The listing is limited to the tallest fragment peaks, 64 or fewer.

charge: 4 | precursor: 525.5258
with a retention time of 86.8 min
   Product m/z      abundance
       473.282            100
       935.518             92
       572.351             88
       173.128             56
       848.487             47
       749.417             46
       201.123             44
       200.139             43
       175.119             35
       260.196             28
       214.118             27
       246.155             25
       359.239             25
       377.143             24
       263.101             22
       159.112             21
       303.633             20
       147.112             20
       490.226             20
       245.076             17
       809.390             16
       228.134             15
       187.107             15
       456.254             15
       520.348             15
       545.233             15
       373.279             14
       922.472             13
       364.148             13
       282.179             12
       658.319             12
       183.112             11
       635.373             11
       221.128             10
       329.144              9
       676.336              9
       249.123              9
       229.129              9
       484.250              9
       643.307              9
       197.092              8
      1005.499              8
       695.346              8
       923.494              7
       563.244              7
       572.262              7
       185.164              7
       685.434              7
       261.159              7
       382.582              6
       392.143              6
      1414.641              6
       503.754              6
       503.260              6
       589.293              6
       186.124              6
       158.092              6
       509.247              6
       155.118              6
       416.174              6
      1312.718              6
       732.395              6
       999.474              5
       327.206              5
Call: NIK(cm)HSGNITFDEIVNIAR
Estimated confidence: 70%
Neutral mass: 2098.074 Da
Matched peaks: y1-NH3 = 158.092; y1 = 175.119; a2 = 200.139; b2 = 228.134; y2-NH3 = 229.129; y2 = 246.155; y3 = 359.239; internal TFD = 364.148; internal FDE = 392.143; y4-NH3 = 456.254; y4 = 473.282; b9-H2O++ = 503.260; b9-NH3++ = 503.754; y5 = 572.351; b11++ = 643.307; y6 = 685.434; b6 = 695.346; b7 = 809.390; b8 = 922.472

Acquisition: Species listed for the study: Caenorhabditis elegans and Homo sapiens. The proteins had been digested by trypsin. The measurements used Q Exactive HF as the mass spectrometer and HCD for fragmentation.